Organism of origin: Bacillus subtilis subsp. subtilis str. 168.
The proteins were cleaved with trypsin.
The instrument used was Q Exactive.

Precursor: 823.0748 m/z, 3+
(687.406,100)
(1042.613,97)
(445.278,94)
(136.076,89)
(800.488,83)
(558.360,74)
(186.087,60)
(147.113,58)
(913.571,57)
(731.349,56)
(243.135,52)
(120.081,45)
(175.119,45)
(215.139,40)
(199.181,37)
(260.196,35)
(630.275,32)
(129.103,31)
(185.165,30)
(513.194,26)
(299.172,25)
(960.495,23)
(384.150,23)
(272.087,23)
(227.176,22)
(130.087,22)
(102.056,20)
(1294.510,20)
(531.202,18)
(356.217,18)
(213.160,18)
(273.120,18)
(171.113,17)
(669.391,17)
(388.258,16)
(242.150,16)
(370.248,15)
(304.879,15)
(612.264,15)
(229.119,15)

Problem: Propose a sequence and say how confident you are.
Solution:
* ESGQEVETYSDSIELIELGQIK | 0.99

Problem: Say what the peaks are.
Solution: a1 at 102.056; y1-H2O at 129.103; y1-NH3 at 130.087; imm. Y at 136.076; y1 at 147.113; internal LG at 171.113; internal GQ at 186.087; internal LI-CO at 199.181; internal IE-CO at 215.139; internal LI at 227.176; internal EV at 229.119; internal QI at 242.150; internal IE at 243.135; y2 at 260.196; internal SGQ at 273.120; internal LGQ at 299.172; internal IEL at 356.217; y3-H2O at 370.248; b4-H2O at 384.150; y3 at 388.258; y4 at 445.278; b5-H2O at 513.194; b5 at 531.202; y5 at 558.360; b6-H2O at 612.264; b6 at 630.275; y6-H2O at 669.391; y6 at 687.406; y7 at 800.488; y8 at 913.571; y17-NH3 2+ at 960.495; y9 at 1042.613; b12-H2O at 1294.510

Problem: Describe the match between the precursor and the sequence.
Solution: The calculated m/z equals 823.0744; accordingly, the error equals +0.5 ppm.